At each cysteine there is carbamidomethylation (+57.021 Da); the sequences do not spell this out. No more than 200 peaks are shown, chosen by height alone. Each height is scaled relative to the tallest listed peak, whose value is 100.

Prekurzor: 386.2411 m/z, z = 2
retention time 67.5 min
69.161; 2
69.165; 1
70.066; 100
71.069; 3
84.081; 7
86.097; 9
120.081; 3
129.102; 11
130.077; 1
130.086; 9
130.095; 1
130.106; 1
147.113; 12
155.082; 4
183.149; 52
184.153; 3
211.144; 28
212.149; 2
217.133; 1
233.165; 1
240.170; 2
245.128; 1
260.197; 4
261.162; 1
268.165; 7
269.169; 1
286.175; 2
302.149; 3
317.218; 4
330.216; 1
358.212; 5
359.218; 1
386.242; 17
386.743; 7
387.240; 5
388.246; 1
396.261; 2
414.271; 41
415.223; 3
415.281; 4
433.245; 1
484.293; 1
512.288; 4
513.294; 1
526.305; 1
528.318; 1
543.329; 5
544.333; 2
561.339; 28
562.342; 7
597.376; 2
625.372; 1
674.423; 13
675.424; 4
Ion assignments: y1 at 147.11, y2 at 260.20, y3 at 317.22, y4 at 414.27, y5 at 561.34, y6 at 674.42, b2 at 211.14, b3 at 358.21, b5 at 512.29, b6 at 625.37, y1-H2O at 129.10, y1-NH3 at 130.09, y4-H2O at 396.26, a2 at 183.15, a3 at 330.22, a5 at 484.29, a6 at 597.38, parent++ at 386.24, int(PG) at 155.08, int(FP-CO) at 217.13, int(LF-CO) at 233.17, int(FP) at 245.13, int(LF) at 261.16, int(PGL) at 268.17, int(FPG) at 302.15, P immonium at 70.07, K-NH3 immonium at 84.08, L/I immonium at 86.10, F immonium at 120.08, P immonium iso1 at 71.07, a2 iso1 at 184.15, b2 iso1 at 212.15, int(PGL) iso1 at 269.17, b3 iso1 at 359.22, parent++ iso1 at 386.74, b5 iso1 at 513.29, y5 iso1 at 562.34, y6 iso1 at 675.42
Best hit: PLFPGLK
Confidence in the match: very high, 99%
Formula: C39H62N8O8; Calculated monoisotopic mass: 770.4691 Da; Precursor error: -1.8 ppm; Bonds covered: 6 of 6; Order taken from the database: none

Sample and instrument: The sample under study is from Methylocystis hydrogenophila. The sample: strain: SC2; material: cells. Enzyme: trypsin. For these measurements the instrument was Q Exactive.